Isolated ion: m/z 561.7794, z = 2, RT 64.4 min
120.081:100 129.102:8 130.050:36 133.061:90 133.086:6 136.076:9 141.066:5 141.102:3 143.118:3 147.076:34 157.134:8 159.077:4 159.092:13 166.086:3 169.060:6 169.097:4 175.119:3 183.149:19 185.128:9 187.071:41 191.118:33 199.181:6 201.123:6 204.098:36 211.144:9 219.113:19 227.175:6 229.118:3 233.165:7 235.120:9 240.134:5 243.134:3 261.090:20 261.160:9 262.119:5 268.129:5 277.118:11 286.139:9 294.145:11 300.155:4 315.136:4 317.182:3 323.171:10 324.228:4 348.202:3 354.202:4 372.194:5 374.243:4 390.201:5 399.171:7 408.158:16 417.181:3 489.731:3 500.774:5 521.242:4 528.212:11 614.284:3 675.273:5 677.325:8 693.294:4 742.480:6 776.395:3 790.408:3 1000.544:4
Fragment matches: y1 +N (133.061); y2 +A (204.098); y3 +L (317.182); b2 +EG (187.071); b3 +V (286.139); b4 +M (417.181); b6 +EF (693.294); y3-17 (300.155); b2-18 (169.060); b3-18 (268.129); b4-18 (399.171); b5-18 (528.212); a2 (159.077); LA-28 internal (157.134); LA internal (185.128); LL-28 internal (199.181); LL internal (227.175); FL-28 internal (233.165); ME internal (261.090); FL internal (261.160); EF internal (277.118); EFL-18 internal (372.194); FLL internal (374.243); EFL internal (390.201); MEF internal (408.158); MEFL internal (521.242); imm F (120.081)
Candidates:
1. EGVMEFLLAN, probability 99%
Mods: none; Bonds covered: 7 of 9; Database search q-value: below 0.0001; Protein: NADH-ubiquinone oxidoreductase 75 kDa subunit, mitochondrial (Ndufs1, Q91VD9); Cleavage: one end was not made by the enzyme; Residues whose order the peaks leave open: E1-G2, E5-F6

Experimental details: Biological source: Mus musculus. Sample conditions: material: kidney mitochondrial membranes; genotype: wild type; health: healthy; time: age 4-5 weeks. Proteins were cut into peptides with trypsin. Which instrument and fragmentation? Q Exactive HF and HCD.